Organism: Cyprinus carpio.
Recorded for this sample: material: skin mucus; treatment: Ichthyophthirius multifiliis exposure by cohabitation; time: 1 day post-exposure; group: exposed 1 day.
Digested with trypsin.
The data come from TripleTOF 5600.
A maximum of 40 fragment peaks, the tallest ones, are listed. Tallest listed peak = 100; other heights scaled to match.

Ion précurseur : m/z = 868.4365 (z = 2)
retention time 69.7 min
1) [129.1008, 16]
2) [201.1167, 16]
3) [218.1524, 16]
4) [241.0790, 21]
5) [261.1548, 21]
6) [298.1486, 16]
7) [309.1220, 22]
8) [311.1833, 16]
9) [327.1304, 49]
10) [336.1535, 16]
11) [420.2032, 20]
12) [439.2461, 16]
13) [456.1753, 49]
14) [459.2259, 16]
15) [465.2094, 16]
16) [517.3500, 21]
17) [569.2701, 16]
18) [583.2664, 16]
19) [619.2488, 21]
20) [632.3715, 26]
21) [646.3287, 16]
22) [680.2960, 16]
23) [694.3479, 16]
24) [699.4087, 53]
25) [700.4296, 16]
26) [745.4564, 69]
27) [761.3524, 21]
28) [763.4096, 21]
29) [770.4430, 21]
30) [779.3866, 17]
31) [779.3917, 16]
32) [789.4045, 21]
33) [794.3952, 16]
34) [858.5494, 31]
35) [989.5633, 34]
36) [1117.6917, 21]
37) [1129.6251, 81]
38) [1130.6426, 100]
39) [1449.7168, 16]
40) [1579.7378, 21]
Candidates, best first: {"[-17.0265]-QSQEYQMLLDIKTR": "almost certain"}
Theoretical neutral mass: 1734.8611 Da; Explained intensity: 29%; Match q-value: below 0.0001; Residues whose order the peaks leave open: Q1-Q3, Y5-Q6, I11-R14
Marked peaks:
| m/z | ion |
|---|---|
| 309.1220 | b3-H2O |
| 327.1304 | b3 |
| 456.1753 | b4 |
| 517.3500 | y4 |
| 632.3715 | y5 |
| 745.4564 | y6 |
| 858.5494 | y7 |
| 989.5633 | y8 |